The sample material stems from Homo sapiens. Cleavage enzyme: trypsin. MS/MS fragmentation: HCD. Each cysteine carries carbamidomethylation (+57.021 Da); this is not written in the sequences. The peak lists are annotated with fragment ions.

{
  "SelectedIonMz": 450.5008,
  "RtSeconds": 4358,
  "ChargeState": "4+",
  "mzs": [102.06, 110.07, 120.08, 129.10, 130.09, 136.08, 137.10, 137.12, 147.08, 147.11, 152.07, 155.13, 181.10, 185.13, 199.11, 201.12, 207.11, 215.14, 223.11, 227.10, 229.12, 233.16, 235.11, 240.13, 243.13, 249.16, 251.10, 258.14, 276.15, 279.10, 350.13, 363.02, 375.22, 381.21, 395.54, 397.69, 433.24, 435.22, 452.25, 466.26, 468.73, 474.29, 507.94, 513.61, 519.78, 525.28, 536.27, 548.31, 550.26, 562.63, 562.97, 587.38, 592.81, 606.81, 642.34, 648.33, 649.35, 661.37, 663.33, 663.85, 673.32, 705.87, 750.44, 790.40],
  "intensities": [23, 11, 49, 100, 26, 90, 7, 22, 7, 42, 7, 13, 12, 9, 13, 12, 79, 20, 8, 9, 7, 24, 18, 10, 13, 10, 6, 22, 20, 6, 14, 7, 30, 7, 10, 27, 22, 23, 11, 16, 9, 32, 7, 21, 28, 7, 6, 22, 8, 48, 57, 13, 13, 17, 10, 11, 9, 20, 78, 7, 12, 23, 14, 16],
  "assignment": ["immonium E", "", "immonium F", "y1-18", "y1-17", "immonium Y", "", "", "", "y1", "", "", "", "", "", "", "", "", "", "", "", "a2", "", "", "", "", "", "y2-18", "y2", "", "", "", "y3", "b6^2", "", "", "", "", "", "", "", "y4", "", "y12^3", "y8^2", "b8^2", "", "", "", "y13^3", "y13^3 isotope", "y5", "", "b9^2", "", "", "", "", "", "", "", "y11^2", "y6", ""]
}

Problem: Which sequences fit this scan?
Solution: IFKKEDCKYIVVEK, confident

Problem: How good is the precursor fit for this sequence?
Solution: m/z (calc) = 450.4997; error = +2.3 ppm.

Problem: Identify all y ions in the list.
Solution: y1, y2, y3, y4, y5, y6, y8, y11, y12 and y13.

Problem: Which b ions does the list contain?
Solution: b6, b8 and b9.